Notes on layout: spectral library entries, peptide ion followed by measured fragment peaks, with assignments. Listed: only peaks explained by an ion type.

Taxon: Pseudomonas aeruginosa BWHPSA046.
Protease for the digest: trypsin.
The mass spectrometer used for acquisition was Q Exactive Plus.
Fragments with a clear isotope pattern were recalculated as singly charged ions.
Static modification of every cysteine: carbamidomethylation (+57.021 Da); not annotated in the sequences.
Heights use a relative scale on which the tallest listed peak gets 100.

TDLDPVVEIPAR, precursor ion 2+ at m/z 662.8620
217.082  27 [b2], 296.196  20 [internal PVV], 343.210  8 [y3], 445.195  11 [b4], 456.294  11 [y4], 585.335  14 [y5], 684.404  19 [y6], 880.525  100 [y8],
995.552  12 [y9]
P(correct): 99%

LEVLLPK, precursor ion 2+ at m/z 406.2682
70.066  23 [imm(P)], 72.082  23 [imm(V)], 84.045  7 [imm(E-H2O)], 84.081  7 [imm(K-NH3)], 86.097  100 [imm(L/I)], 129.103  13 [y1-H2O], 147.112  3 [y1], 215.138  19 [a2],
226.157  3 [y2-H2O], 243.134  18 [b2], 244.165  35 [y2], 342.202  5 [b3], 357.250  5 [y3], 470.336  4 [y4], 569.402  13 [y5], 698.446  7 [y6]
P(correct): 99%

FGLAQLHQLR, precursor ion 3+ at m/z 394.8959
84.045  5 [imm(Q-NH3)], 86.097  67 [imm(L/I)], 101.071  5 [imm(Q)], 110.071  4 [imm(H)], 120.081  100 [imm(F)], 143.118  13 [internal GL-CO], 171.112  7 [internal GL], 175.118  19 [y1],
177.103  7 [a2], 200.104  6 [internal AQ], 205.098  5 [b2], 277.164  4 [y4²⁺], 288.202  4 [y2], 416.262  6 [y3], 553.319  18 [y4], 666.399  14 [y5],
794.455  6 [y6], 865.499  12 [y7], 1035.604  19 [y9]
P(correct): 99%

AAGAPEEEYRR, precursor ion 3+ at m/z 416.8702
112.087  4 [imm(R-NH3)], 115.087  32 [a2], 129.066  5 [internal AG], 136.076  4 [imm(Y)], 143.082  19 [b2], 158.092  13 [y1-NH3], 175.119  66 [y1], 200.103  13 [b3],
752.369  8 [y5], 961.437  16 [y7-NH3], 978.464  74 [y7], 1049.500  6 [y8], 1106.522  100 [y9], 1177.557  38 [y10]
P(correct): 99%